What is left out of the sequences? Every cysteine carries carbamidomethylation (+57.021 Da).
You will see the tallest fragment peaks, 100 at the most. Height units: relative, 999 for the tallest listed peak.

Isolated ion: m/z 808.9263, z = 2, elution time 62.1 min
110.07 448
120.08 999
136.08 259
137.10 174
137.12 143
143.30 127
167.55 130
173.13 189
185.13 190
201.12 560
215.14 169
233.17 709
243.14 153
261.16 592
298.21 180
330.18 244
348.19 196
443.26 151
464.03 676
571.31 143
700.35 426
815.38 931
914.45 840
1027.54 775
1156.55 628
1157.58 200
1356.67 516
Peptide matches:
#1 LFSLELVDESGEIR[Label:13C(6)15N(4)] 99%
Molecular formula: C65[13C]6H115N13[15N]4O25
Mass error: +3.0 ppm
Explained intensity: 68%
Bond coverage: 9 of 13
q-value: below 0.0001
Source protein: Replication protein A 70 kDa DNA-binding subunit (RPA1, P27694)
Protein positions: 221-234
Observed mass: 1615.838 Da
What each peak is:
immonium F	120.08
SL-CO internal	173.13
y1	185.13
SL internal	201.12
LE-CO internal	215.14
a2	233.17
LE internal	243.14
b2	261.16
y2	298.21
b3-H2O	330.18
b3	348.19
y5	571.31
y6	700.35
y7	815.38
y8	914.45
y9	1027.54

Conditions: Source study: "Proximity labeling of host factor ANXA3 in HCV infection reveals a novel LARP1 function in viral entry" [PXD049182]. Sample conditions: organism: Homo sapiens; hepatitis C virus; strain: Huh7.5; material: cell lysate streptavidin pull-down; extract: biotinylated proteins, streptavidin enrichment, in-gel trypsin digest. The protease here was trypsin. Precursors were fragmented using HCD; instrument: Q Exactive.